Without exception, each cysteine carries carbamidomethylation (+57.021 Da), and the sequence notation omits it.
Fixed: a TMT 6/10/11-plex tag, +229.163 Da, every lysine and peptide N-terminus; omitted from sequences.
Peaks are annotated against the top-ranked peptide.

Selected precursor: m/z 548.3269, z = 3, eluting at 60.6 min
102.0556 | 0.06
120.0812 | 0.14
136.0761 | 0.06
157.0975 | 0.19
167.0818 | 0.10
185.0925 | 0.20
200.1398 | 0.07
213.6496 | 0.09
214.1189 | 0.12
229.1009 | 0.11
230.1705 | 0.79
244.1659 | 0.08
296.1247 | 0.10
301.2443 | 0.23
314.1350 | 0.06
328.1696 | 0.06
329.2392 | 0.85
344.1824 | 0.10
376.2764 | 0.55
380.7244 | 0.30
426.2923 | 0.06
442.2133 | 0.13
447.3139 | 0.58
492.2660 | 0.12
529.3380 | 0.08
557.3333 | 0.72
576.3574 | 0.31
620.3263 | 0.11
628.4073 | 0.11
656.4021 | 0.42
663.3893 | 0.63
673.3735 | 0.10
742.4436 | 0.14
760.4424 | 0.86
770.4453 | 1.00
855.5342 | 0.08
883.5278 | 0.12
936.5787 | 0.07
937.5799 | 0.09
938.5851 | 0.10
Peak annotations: 102.06 imm. E; 157.10 int PS-CO; 167.08 int PS-H2O; 185.09 int PS; 214.12 int VN; 229.10 int PM; 230.17 whole tag; 296.12 int PSE-H2O; 301.24 a1; 314.14 int PSE; 328.17 int PMV; 329.24 b1; 376.28 y1; 380.72 y5++; 426.29 b2; 442.21 int PMVN; 447.31 y2; 529.34 a3; 557.33 b3; 576.36 y3; 628.41 a4; 656.40 b4; 663.39 y4; 760.44 y5; 770.45 b5; 855.53 a6; 883.53 b6
Rank 1: VPMVNLPSEAK
Conf.: 99%
Close rivals: none close
Modified residues: only the fixed ones; Bond coverage: 10 of 10; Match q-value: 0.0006; Organism: Oreochromis niloticus; Precursor neutral mass: 1641.959 Da

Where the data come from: Species sampled: Oreochromis niloticus niloticus. Sample conditions: fraction: 5. The digesting enzyme was trypsin. The measurements used Q Exactive as the mass spectrometer and HCD for fragmentation.